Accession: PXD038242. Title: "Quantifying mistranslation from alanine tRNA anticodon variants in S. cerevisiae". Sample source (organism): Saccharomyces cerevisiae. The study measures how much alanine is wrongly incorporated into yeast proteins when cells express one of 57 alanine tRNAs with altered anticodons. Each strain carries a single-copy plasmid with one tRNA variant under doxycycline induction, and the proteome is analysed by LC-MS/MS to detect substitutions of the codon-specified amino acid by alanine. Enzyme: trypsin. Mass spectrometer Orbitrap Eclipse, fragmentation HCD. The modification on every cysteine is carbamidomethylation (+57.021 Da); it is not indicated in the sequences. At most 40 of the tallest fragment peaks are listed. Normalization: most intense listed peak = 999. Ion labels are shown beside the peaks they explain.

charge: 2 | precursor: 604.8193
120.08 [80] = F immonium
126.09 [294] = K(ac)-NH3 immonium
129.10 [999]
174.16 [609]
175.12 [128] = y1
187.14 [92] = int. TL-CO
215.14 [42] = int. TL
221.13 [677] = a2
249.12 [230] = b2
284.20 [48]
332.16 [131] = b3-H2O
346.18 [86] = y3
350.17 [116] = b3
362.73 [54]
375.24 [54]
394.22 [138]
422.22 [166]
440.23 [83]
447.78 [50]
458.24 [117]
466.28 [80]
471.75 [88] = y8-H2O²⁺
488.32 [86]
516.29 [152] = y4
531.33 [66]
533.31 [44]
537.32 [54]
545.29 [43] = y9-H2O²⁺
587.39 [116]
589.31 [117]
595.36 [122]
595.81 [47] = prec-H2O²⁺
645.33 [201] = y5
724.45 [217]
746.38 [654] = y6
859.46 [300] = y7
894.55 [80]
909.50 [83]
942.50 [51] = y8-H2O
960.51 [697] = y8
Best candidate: TFTLTEK(ac)GNR [99%]
Modified residues: acetylation on K7
Formula: C52H85N15O18
Precursor error: +3.6 ppm
Source protein: Chromatin structure-remodeling complex subunit RSC7 (NPL6, P32832)
Neutral mass: 1207.624 Da
Order taken from the database: T1-F2, G8-N9